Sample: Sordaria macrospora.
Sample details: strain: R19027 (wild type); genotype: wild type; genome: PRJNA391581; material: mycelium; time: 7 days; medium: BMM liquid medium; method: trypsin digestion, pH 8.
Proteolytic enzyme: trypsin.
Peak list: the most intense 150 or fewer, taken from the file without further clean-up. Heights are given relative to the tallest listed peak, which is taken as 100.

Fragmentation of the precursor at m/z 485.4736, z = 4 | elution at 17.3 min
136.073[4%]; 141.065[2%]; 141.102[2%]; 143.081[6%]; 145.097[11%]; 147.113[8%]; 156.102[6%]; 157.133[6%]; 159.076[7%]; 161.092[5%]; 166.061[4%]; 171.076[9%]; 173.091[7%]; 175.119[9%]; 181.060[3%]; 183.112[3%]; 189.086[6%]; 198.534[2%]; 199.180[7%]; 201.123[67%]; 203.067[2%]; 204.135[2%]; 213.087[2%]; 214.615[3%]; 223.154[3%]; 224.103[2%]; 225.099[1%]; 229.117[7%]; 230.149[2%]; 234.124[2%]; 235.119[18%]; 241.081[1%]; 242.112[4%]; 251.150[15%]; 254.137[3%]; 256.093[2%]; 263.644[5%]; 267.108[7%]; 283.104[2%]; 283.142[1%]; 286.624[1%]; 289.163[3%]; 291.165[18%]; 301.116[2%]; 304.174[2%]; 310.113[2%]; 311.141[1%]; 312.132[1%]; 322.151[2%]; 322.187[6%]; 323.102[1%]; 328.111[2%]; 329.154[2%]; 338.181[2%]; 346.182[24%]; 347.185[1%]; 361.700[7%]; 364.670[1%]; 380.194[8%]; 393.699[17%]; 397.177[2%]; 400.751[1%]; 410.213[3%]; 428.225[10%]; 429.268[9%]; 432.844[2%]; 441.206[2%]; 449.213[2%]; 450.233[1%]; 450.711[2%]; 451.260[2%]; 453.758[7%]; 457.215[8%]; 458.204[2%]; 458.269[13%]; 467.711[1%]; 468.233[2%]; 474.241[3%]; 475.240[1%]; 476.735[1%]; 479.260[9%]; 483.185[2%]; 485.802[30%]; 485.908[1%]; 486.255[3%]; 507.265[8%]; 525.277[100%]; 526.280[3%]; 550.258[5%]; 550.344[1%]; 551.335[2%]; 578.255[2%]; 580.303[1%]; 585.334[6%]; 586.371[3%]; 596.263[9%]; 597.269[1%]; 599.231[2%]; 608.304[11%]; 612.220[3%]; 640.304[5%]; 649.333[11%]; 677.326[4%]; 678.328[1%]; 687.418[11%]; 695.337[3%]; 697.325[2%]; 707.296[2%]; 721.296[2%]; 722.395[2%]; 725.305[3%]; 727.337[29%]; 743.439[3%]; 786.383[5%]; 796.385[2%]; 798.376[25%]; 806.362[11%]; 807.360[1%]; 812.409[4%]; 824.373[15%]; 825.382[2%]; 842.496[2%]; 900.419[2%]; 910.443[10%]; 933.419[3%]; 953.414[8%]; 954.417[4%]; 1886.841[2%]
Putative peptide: DILHESEESTASDPHSGK [confident, 99%]
Modifications: none
Theoretical neutral mass: 1937.8603 Da
Error: +2.6 ppm
Explained intensity: 58%
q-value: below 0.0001
Species: Sordaria macrospora
Precursor neutral mass: 1937.865 Da
Assigned peaks:
525.277 → y5
201.123 → a2
727.337 → y7
798.376 → y8
235.119 → int PH
291.165 → y3
251.150 → int LH
824.373 → b7
145.097 → int TA-CO
608.304 → b5
806.362 → b7-H2O
428.225 → y4
171.076 → int ST-H2O
479.260 → b4
380.194 → int LHE
953.414 → b8
507.265 → y5-H2O
147.113 → y1
173.091 → int TA
267.108 → int HE
229.117 → b2
159.076 → int AS
189.086 → int ST
640.304 → y6
161.092 → int ST-CO
677.326 → b6-H2O
954.417 → b8 13C
695.337 → b6
410.213 → y4-H2O
223.154 → int LH-CO
526.280 → y5 13C
214.615 → y4 2+
254.137 → y5-H2O 2+
483.185 → int HESE
796.385 → a7
204.135 → y2
141.065 → int AS-H2O
213.087 → int DP
203.067 → int SD
825.382 → b7 13C
322.151 → int PHS
441.206 → y9-H2O 2+
225.099 → int HS
807.360 → b7-H2O 13C
678.328 → b6-H2O 13C